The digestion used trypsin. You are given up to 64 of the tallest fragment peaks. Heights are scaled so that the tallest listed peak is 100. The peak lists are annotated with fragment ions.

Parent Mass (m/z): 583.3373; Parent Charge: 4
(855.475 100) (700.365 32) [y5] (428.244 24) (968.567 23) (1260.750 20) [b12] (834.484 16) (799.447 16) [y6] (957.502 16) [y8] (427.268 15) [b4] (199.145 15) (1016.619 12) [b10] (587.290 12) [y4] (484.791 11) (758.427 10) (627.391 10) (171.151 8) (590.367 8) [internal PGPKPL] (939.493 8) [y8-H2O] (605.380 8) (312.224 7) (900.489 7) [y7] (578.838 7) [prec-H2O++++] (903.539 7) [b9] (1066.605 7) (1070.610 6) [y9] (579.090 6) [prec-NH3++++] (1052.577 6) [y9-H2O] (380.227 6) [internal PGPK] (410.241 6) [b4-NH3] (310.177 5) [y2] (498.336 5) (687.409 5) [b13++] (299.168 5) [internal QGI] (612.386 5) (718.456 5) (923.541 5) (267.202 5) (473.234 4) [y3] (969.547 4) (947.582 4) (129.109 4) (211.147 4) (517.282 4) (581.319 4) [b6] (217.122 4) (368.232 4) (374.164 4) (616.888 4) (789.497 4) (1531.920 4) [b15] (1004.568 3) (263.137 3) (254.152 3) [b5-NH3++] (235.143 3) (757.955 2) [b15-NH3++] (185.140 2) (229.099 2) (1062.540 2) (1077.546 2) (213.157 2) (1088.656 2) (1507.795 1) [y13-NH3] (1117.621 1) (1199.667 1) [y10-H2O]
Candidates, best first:
  KQGIPGPKPLPFLGTVLNYYK, probability 99%
Modifications: none | Formula: C113H176N26O27 | Bonds covered: 12 of 20 | Measured neutral mass: 2329.320 Da | Order not shown by the fragments: K1-I4, P5-G6, P7-P9, P11-F12, Y20-K21